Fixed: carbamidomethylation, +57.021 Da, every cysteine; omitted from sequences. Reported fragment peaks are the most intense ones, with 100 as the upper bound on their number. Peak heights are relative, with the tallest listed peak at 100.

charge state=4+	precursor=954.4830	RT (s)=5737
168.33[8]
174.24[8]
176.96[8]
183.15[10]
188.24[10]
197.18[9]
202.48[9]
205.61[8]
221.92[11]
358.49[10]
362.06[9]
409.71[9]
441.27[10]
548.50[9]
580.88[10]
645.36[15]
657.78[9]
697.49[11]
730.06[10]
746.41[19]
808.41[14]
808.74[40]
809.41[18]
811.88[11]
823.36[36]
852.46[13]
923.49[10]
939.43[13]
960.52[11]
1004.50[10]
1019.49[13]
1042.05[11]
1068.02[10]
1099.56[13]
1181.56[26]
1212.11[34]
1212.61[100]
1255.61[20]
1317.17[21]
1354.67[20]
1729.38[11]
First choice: IEPAQAVDEVEPLPEDYYTRPVN[Deamidated]LTEVTTLQQR - 50%; something else - 50%
Measured neutral mass: 3813.903 Da
Fragment annotation: 645.36: y5, 746.41: y6, 808.74: y20(3+), 960.52: y16(2+), 1042.05: y17(2+), 1099.56: y18(2+), 1181.56: b11, 1212.61: y20(2+), 1729.38: y30-H2O(2+)

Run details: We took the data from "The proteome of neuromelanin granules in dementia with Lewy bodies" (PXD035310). The sample was sourced from Homo sapiens. Proteins were subjected to digestion with trypsin. Instrument: Orbitrap Fusion Lumos, HCD.